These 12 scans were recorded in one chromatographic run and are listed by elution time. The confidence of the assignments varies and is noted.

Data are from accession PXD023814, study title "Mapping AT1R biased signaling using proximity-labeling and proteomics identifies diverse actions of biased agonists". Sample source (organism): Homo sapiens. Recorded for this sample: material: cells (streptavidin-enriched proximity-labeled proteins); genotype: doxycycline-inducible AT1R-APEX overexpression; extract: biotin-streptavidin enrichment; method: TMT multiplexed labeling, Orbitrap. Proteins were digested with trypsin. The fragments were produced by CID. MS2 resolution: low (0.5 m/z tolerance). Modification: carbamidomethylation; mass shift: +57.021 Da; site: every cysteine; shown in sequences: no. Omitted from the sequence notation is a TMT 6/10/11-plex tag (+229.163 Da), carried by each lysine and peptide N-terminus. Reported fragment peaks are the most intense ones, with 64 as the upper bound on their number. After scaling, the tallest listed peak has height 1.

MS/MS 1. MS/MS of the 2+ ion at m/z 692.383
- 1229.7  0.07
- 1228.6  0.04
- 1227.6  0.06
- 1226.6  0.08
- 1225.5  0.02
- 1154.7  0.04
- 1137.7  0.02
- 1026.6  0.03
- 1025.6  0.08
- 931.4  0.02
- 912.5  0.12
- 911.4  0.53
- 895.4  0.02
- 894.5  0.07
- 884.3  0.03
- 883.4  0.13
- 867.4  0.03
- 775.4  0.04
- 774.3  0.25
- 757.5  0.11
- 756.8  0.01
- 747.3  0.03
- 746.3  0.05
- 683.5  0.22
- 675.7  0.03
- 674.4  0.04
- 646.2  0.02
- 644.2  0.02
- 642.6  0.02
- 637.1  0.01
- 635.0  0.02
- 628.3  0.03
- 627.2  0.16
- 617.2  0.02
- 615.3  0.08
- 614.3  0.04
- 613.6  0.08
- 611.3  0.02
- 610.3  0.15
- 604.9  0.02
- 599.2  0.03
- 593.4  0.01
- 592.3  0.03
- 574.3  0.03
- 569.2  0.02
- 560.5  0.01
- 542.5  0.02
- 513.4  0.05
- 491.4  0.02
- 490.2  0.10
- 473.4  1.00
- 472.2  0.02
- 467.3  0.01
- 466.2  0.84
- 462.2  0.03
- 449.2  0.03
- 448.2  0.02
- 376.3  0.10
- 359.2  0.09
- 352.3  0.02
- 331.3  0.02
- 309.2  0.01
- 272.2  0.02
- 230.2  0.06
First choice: EMHFHPK
Confidence in the match: 99%
Modifications: only the fixed ones; Organism: Homo sapiens; Order taken from the database: none
Explained peaks: 359.2 -> b1 | 376.3 -> y1 | 462.2 -> a2 | 472.2 -> b2-H2O | 473.4 -> y2 | 490.2 -> b2 | 491.4 -> b2 13C | 513.4 -> y6²⁺ | 592.3 -> y3-H2O | 593.4 -> y3-H2O 13C | 599.2 -> a3 | 610.3 -> y3 | 611.3 -> y3 13C | 627.2 -> b3 | 628.3 -> b3 13C | 683.5 -> p-H2O²⁺ | 746.3 -> a4 | 757.5 -> y4 | 774.3 -> b4 | 775.4 -> b4 13C | 883.4 -> a5 | 894.5 -> y5 | 895.4 -> y5 13C | 911.4 -> b5 | 912.5 -> b5 13C | 1025.6 -> y6 | 1026.6 -> y6 13C

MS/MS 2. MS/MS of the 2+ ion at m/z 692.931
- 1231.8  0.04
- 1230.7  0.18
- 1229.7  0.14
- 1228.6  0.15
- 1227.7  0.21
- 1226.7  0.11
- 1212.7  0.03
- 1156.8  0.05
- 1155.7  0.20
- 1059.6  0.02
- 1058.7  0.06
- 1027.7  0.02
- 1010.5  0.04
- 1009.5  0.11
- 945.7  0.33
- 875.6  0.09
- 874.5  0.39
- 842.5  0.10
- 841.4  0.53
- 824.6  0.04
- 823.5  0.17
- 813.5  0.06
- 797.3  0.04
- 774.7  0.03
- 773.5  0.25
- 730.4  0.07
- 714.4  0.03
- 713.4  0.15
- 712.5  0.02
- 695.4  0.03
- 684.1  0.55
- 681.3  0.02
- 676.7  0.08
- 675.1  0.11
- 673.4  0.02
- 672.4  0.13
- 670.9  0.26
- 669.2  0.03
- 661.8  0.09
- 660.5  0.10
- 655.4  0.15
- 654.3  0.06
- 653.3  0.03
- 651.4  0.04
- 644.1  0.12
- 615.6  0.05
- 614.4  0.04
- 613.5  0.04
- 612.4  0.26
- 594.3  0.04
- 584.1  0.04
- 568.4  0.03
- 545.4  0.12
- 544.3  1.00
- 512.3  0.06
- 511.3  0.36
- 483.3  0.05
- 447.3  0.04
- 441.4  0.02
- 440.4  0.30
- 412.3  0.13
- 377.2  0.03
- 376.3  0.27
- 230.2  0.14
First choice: PLATTQPAK
Confidence in the match: 90%
Modifications: only the fixed ones; Order taken from the database: none
Explained peaks: 376.3 -> y1 | 377.2 -> y1 13C | 412.3 -> a2 | 440.4 -> b2 | 441.4 -> b2 13C | 447.3 -> y2 | 483.3 -> a3 | 511.3 -> b3 | 512.3 -> b3 13C | 544.3 -> y3 | 545.4 -> y3 13C | 594.3 -> b4-H2O | 612.4 -> b4 | 613.5 -> b4 13C | 655.4 -> y4-NH3 | 672.4 -> y4 | 673.4 -> y4 13C | 684.1 -> p-H2O²⁺ | 695.4 -> b5-H2O | 713.4 -> b5 | 714.4 -> b5 13C | 773.5 -> y5 | 813.5 -> a6 | 823.5 -> b6-H2O | 824.6 -> b6-H2O 13C | 841.4 -> b6 | 842.5 -> b6 13C | 874.5 -> y6 | 875.6 -> y6 13C | 945.7 -> y7 | 1009.5 -> b8 | 1010.5 -> b8 13C | 1058.7 -> y8 | 1059.6 -> y8 13C

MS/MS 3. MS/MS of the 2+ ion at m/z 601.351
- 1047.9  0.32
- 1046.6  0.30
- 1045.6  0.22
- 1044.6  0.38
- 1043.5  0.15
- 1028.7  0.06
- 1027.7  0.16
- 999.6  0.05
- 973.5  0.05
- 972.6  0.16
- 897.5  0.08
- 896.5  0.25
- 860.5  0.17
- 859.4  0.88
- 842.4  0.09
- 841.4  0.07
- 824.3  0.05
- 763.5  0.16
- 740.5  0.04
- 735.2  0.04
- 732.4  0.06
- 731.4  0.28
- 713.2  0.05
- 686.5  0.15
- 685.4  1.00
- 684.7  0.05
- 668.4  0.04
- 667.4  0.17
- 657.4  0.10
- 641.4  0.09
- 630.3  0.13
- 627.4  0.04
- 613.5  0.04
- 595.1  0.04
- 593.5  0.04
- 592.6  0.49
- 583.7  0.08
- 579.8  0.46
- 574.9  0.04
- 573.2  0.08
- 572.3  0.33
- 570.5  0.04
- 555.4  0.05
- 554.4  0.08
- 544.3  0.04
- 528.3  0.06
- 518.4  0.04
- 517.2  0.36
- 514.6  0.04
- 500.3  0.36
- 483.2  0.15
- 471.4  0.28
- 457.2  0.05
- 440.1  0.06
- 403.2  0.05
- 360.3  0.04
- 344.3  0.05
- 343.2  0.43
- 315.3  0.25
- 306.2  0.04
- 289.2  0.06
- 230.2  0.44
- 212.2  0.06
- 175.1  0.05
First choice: IQTLPNMR
Confidence in the match: 99%
Modifications: only the fixed ones; Organism: Homo sapiens; Order taken from the database: P5-N6
Explained peaks: 175.1 -> y1 | 289.2 -> y2-NH3 | 306.2 -> y2 | 315.3 -> a1 | 343.2 -> b1 | 403.2 -> y3-NH3 | 471.4 -> b2 | 500.3 -> y4-NH3 | 517.2 -> y4 | 518.4 -> y4 13C | 544.3 -> a3 | 554.4 -> b3-H2O | 572.3 -> b3 | 573.2 -> b3 13C | 592.6 -> p-H2O²⁺ | 630.3 -> y5 | 657.4 -> a4 | 667.4 -> b4-H2O | 685.4 -> b4 | 686.5 -> b4 13C | 731.4 -> y6 | 732.4 -> y6 13C | 841.4 -> y7-H2O | 842.4 -> y7-NH3 | 859.4 -> y7 | 860.5 -> y7 13C | 896.5 -> b6 | 897.5 -> b6 13C | 999.6 -> a7 | 1027.7 -> b7 | 1028.7 -> b7 13C

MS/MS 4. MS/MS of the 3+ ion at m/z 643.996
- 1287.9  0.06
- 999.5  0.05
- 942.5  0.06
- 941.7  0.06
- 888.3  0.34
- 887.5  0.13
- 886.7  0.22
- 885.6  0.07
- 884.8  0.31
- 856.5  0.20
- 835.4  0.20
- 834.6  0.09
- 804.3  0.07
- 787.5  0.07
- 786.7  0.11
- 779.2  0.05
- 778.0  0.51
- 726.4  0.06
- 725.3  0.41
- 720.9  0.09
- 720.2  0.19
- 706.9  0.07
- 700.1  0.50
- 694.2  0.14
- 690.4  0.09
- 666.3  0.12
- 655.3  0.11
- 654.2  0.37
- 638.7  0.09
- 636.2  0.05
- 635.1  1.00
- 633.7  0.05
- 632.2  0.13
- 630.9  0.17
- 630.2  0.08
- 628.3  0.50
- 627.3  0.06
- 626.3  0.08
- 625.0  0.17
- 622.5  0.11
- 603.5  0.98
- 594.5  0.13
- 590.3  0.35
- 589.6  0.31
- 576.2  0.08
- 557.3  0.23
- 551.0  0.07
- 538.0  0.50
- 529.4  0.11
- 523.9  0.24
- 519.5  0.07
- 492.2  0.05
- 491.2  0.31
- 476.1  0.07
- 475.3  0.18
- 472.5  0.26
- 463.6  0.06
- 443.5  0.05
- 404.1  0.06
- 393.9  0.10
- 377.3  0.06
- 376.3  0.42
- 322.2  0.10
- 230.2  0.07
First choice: RQEWNMMAYDK
Confidence in the match: 99%
Modifications: only the fixed ones; Organism: Homo sapiens; Order taken from the database: R1-E3, W4-N5
Explained peaks: 322.2 -> b3²⁺ | 376.3 -> y1 | 377.3 -> y1 13C | 472.5 -> b5²⁺ | 491.2 -> y2 | 492.2 -> y2 13C | 538.0 -> b6²⁺ | 603.5 -> b7²⁺ | 626.3 -> b3-NH3 | 638.7 -> b8²⁺ | 654.2 -> y3 | 655.3 -> y3 13C | 720.2 -> b9²⁺ | 725.3 -> y4 | 726.4 -> y4 13C | 778.0 -> b10²⁺ | 856.5 -> y5

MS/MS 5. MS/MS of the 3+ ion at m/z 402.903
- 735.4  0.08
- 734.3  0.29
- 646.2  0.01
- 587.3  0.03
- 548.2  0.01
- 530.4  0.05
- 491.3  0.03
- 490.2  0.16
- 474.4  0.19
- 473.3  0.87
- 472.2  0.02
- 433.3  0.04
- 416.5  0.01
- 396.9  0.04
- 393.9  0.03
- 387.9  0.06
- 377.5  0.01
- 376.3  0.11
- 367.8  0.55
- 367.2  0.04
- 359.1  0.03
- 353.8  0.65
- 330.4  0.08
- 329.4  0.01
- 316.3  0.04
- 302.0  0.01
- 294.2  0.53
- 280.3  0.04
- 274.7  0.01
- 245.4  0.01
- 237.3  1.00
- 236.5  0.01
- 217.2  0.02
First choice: QDLMGGK
Confidence in the match: 80%
Other contenders: GADLMNK 5%
Another sequence also explains some of the peaks.
Explained peaks (first sequence): 237.3 -> b2²⁺ | 367.8 -> y5²⁺ | 376.3 -> y1 | 377.5 -> y1 13C | 387.9 -> b5²⁺ | 433.3 -> y2 | 473.3 -> b2 | 474.4 -> b2 13C | 490.2 -> y3 | 491.3 -> y3 13C | 734.3 -> y5 | 735.4 -> y5 13C

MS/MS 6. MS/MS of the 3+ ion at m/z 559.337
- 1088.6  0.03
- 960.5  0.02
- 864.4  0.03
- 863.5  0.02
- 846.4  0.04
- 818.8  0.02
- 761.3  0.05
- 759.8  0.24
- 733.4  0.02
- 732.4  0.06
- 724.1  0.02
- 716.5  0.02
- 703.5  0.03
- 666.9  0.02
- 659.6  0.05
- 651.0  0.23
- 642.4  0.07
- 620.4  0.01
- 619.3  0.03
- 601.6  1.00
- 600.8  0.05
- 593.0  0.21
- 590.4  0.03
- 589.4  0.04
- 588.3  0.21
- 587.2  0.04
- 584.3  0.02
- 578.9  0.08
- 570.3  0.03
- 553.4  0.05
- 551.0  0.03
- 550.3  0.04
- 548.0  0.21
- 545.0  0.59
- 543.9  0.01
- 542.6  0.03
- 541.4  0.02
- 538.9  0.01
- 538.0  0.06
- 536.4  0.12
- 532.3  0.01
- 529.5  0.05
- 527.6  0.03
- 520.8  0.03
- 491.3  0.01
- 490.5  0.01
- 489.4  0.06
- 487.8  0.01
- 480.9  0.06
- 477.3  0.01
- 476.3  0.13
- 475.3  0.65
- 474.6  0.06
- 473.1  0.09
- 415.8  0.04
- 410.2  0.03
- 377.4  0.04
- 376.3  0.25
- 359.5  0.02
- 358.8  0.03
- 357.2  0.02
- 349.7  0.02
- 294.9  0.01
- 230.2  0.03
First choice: NFQINNQIVK
Confidence in the match: 99%
Modifications: only the fixed ones; Organism: Homo sapiens; Order taken from the database: F2-Q3
Explained peaks: 358.8 -> y4²⁺ | 376.3 -> y1 | 377.4 -> y1 13C | 415.8 -> y5²⁺ | 473.1 -> y6²⁺ | 475.3 -> y2 | 476.3 -> y2 13C | 480.9 -> b6²⁺ | 529.5 -> y7²⁺ | 545.0 -> b7²⁺ | 588.3 -> y3 | 589.4 -> y3 13C | 601.6 -> b8²⁺ | 619.3 -> b3 | 620.4 -> b3 13C | 651.0 -> b9²⁺ | 666.9 -> y9²⁺ | 716.5 -> y4 | 732.4 -> b4 | 733.4 -> b4 13C | 846.4 -> b5 | 960.5 -> b6 | 1088.6 -> b7

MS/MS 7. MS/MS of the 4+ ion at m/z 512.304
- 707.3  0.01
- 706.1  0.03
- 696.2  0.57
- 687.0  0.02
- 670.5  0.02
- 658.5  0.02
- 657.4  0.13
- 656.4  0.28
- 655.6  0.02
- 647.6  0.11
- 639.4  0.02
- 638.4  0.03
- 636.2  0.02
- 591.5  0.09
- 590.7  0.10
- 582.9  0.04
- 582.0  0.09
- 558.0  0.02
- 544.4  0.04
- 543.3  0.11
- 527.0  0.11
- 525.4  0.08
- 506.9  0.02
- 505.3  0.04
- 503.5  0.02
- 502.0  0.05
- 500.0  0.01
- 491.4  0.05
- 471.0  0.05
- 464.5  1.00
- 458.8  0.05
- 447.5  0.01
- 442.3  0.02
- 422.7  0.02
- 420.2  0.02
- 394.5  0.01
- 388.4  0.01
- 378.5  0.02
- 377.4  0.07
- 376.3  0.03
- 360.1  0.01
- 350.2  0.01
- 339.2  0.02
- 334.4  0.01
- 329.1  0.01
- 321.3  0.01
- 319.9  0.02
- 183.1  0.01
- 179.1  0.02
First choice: VLTLPLQAHHAMEK
Confidence in the match: 99%
Modifications: only the fixed ones; Organism: Homo sapiens; Order taken from the database: V1-T3
Explained peaks: 376.3 -> y1 | 422.7 -> y5²⁺ | 464.5 -> y10³⁺ | 491.4 -> y6²⁺ | 505.3 -> y2 | 525.4 -> b3-H2O | 527.0 -> y7²⁺ | 543.3 -> b3 | 544.4 -> b3 13C | 582.0 -> y8-H2O²⁺ | 590.7 -> y8²⁺ | 647.6 -> y9²⁺ | 656.4 -> b4 | 657.4 -> b4 13C | 670.5 -> b10²⁺ | 696.2 -> y10²⁺ | 706.1 -> b11²⁺

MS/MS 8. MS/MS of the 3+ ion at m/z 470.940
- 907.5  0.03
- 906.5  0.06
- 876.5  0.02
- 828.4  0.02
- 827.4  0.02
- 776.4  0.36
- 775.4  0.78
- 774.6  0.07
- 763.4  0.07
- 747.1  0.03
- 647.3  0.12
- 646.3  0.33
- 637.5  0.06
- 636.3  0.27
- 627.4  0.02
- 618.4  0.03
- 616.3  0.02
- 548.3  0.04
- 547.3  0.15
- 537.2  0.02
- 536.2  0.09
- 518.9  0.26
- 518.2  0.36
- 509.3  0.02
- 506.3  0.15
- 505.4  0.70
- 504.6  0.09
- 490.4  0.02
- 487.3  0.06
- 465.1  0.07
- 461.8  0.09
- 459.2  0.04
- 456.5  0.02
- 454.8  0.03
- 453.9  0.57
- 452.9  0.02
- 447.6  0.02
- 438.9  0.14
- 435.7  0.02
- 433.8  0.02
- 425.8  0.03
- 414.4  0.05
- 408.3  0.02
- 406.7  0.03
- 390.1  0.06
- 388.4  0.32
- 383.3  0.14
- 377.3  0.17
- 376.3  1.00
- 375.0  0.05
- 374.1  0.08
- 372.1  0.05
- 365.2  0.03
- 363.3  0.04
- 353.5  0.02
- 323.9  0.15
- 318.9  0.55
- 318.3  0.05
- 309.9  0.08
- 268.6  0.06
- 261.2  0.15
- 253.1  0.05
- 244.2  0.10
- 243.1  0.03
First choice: FLGVEMEK
Confidence in the match: 99%
Modifications: only the fixed ones; Organism: Homo sapiens; Order taken from the database: F1-L2
Explained peaks: 318.9 -> y3²⁺ | 323.9 -> b4²⁺ | 374.1 -> y4-H2O²⁺ | 376.3 -> y1 | 383.3 -> y4²⁺ | 388.4 -> b5²⁺ | 453.9 -> b6²⁺ | 487.3 -> y2-H2O | 490.4 -> b2 | 505.4 -> y2 | 506.3 -> y2 13C | 518.2 -> b7²⁺ or y7²⁺ | 547.3 -> b3 | 548.3 -> b3 13C | 636.3 -> y3 | 637.5 -> y3 13C | 646.3 -> b4 | 647.3 -> b4 13C | 775.4 -> b5 | 776.4 -> b5 13C | 906.5 -> b6 | 907.5 -> b6 13C

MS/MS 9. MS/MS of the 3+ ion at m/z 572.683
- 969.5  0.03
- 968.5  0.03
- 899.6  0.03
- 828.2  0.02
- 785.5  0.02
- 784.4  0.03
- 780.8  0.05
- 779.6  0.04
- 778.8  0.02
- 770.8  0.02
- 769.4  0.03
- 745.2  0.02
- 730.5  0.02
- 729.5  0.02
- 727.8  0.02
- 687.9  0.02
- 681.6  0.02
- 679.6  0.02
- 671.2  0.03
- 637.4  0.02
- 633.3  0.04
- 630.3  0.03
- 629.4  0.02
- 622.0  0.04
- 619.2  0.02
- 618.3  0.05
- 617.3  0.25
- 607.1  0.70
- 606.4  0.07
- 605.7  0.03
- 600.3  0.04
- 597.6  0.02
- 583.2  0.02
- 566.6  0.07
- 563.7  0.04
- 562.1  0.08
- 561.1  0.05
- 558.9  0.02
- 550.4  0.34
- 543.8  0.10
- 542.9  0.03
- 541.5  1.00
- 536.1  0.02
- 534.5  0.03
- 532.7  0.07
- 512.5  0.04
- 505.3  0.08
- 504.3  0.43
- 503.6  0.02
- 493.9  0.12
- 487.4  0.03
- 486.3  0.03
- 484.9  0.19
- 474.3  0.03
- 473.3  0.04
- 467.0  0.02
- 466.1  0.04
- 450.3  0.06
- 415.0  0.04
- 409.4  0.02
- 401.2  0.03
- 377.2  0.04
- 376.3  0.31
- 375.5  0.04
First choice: DTSPVVASLLQK
Confidence in the match: 99%
Modifications: only the fixed ones; Organism: Homo sapiens; Order taken from the database: D1-P4, V5-A7
Explained peaks: 376.3 -> y1 | 377.2 -> y1 13C | 484.9 -> b8-H2O²⁺ | 493.9 -> b8²⁺ | 504.3 -> y2 | 541.5 -> b9-H2O²⁺ | 543.8 -> y8²⁺ | 550.4 -> b9²⁺ | 607.1 -> b10²⁺ | 617.3 -> y3 | 618.3 -> y3 13C | 630.3 -> b4 | 899.6 -> b7

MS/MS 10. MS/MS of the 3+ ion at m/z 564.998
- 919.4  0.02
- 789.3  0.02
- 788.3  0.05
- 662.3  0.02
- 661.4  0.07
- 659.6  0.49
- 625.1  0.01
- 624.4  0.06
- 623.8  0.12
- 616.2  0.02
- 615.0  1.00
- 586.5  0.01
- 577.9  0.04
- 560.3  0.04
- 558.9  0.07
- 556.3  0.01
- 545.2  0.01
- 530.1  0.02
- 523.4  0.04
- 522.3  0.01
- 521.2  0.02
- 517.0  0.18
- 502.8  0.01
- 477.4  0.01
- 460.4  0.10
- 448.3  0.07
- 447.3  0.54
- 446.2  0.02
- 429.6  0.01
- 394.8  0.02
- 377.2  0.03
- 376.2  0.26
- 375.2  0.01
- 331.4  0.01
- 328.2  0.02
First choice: DPAFQMITIAK
Confidence in the match: 99%
Modifications: only the fixed ones; Organism: Homo sapiens; Order taken from the database: D1-Q5
Explained peaks: 376.2 -> y1 | 377.2 -> y1 13C | 394.8 -> b5²⁺ | 447.3 -> y2 | 448.3 -> y2 13C | 460.4 -> b6²⁺ | 517.0 -> b7²⁺ | 560.3 -> y3 | 615.0 -> b9-H2O²⁺ | 623.8 -> b9²⁺ | 659.6 -> b10²⁺ | 661.4 -> y4 | 662.3 -> y4 13C | 788.3 -> b5 | 789.3 -> b5 13C | 919.4 -> b6

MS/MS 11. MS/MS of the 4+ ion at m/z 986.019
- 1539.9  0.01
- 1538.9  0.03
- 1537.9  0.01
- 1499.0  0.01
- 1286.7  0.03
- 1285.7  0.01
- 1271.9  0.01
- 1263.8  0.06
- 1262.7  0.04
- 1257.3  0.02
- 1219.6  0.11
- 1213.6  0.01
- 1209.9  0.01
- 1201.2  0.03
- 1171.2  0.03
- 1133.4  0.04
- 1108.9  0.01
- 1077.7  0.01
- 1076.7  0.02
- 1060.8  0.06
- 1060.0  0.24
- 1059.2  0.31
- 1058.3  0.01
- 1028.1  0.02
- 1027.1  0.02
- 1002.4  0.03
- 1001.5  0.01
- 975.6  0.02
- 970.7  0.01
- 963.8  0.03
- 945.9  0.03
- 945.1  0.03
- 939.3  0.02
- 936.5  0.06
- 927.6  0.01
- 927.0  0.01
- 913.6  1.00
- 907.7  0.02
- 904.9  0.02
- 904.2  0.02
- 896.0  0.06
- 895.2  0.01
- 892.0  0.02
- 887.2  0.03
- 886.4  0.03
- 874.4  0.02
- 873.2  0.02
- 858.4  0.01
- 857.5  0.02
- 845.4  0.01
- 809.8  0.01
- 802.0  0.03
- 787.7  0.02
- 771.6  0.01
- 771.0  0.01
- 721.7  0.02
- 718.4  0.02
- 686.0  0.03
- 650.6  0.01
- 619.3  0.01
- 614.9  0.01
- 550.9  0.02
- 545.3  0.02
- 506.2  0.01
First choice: LYLVRPEQAAACSTVLDPNVLVTCNRPEQEIR
Confidence in the match: 99%
Modifications: only the fixed ones; Organism: Homo sapiens; Order taken from the database: L1-E7, Q8-A10, A11-V15, L16-D17, P18-R32
Explained peaks: 550.9 -> b7²⁺ | 686.0 -> b10²⁺ | 945.1 -> b15²⁺ | 1059.2 -> b17²⁺

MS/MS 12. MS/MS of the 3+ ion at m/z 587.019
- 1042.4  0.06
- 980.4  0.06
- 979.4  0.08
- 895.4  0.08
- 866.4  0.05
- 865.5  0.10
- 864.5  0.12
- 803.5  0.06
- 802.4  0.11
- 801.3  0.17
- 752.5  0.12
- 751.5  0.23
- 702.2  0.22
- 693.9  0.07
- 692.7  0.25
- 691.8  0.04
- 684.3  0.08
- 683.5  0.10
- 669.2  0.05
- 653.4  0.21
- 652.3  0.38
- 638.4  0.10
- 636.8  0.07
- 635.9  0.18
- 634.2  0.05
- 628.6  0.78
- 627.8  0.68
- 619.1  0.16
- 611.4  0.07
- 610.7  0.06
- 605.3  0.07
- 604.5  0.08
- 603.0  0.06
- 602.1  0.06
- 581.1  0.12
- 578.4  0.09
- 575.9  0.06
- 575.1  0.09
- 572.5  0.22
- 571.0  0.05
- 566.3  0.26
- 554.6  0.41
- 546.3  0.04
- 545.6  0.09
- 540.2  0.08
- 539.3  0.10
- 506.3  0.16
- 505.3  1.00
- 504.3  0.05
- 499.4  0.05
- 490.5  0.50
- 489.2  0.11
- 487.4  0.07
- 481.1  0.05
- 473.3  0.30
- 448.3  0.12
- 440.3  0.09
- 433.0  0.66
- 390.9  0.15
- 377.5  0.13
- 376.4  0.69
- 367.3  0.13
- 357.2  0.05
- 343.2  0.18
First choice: LPPTLLDQFEK
Confidence in the match: 99%
Modifications: only the fixed ones; Organism: Homo sapiens; Order taken from the database: P3-T4, E10-K11
Explained peaks: 343.2 -> b1 | 367.3 -> b5-H2O²⁺ | 376.4 -> b5²⁺ or y1 | 390.9 -> y4²⁺ | 433.0 -> b6²⁺ | 440.3 -> b2 | 448.3 -> y5²⁺ | 487.4 -> y2-H2O | 490.5 -> b7²⁺ | 505.3 -> y2 | 506.3 -> y2 13C | 554.6 -> b8²⁺ | 581.1 -> p-H2O³⁺ | 627.8 -> b9²⁺ | 638.4 -> b4 | 652.3 -> y3 | 653.4 -> y3 13C | 683.5 -> b10-H2O²⁺ | 751.5 -> b5 | 752.5 -> b5 13C | 864.5 -> b6 | 895.4 -> y5 | 979.4 -> b7 | 980.4 -> b7 13C